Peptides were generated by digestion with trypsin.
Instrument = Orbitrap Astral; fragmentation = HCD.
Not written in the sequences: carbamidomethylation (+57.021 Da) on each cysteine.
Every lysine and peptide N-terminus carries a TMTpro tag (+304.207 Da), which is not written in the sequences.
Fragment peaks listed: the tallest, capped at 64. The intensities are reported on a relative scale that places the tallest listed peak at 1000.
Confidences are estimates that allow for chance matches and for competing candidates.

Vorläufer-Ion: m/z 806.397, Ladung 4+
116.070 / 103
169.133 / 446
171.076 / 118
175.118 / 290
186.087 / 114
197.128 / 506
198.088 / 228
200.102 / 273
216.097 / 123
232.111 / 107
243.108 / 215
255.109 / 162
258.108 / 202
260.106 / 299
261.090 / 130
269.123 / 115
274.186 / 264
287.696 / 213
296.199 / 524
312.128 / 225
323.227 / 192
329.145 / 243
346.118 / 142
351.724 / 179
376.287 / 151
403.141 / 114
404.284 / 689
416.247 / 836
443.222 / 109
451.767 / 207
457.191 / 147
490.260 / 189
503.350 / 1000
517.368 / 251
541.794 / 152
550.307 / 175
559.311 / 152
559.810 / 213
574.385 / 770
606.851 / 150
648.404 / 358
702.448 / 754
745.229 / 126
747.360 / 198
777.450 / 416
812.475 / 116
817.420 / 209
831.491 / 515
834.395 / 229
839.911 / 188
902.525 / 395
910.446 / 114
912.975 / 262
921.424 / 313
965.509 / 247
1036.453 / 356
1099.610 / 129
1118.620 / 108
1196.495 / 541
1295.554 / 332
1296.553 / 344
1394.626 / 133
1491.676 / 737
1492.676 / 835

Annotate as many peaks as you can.
175.118 -> y1, 274.186 -> y2, 490.260 -> y4, 747.360 -> y6, 834.395 -> y7, 921.424 -> y8, 1036.453 -> y9, 1196.495 -> y10, 1295.554 -> y11, 1394.626 -> y12, 1491.676 -> y13, 404.284 -> b1, 503.350 -> b2, 574.385 -> b3, 702.448 -> b4, 831.491 -> b5, 902.525 -> b6, 1099.610 -> b8-H2O, 376.287 -> a1, 169.133 -> int VP-CO, 186.087 -> int GQ, 197.128 -> int VP, 198.088 -> int QS-H2O, 200.102 -> int AQ, 216.097 -> int QS, 232.111 -> int CV-CO, 243.108 -> int GGQ, 258.108 -> int QE, 260.106 -> int CV, 296.199 -> int VPV, 329.145 -> int AQE, 346.118 -> int GQC, 403.141 -> int GGQC, 1296.553 -> y11 isotope, 1492.676 -> y13 isotope

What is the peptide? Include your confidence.
VVAQEAQSLGGQCVPVVCDSSQESEVR
ID confidence: 99%